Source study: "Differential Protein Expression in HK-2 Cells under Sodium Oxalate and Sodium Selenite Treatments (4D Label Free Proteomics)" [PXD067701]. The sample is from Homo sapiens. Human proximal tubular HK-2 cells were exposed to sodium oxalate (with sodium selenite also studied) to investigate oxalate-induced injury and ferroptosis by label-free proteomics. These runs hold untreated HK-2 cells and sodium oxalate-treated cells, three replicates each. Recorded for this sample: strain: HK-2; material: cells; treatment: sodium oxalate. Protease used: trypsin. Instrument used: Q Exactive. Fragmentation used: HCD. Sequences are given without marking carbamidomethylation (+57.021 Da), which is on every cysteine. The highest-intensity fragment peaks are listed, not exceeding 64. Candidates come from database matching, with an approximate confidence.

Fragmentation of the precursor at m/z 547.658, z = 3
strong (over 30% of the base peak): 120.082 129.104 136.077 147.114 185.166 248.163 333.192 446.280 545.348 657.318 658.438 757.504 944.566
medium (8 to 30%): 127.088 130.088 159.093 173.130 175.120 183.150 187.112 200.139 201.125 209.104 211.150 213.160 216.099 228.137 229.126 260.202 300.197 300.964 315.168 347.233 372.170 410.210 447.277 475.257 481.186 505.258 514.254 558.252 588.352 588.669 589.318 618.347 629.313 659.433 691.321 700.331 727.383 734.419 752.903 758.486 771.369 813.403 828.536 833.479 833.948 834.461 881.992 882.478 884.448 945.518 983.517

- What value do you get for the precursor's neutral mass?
  Neutral mass: 1639.952 Da; formula: (m/z − 1.00728) × 3.

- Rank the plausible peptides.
  1) IGGASQADLAVLVISAR	firm

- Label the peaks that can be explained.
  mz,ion
545.348,y_5
446.280,y_4
658.438,y_6
333.192,y_3
757.504,y_7
700.331,b_8
175.120,y_1
884.448,b_10
983.517,b_11
828.536,y_8
813.403,b_9
216.099,internal GAS
200.139,a_3
229.126,y_2-NH3
514.254,b_6
228.137,b_3
300.197,internal VIS

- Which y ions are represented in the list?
  y1, y3, y4, y5, y6, y7 and y8.

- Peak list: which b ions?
  b3, b6, b8, b9, b10 and b11.

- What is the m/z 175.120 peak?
  For m/z 175.120, the assignment is y_1: the last residue (R), charge 1+.

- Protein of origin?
  Eukaryotic peptide chain release factor GTP-binding subunit ERF3B (GSPT2, Q8IYD1), residues 299 to 315; the same sequence is also encoded elsewhere (other genes: 1).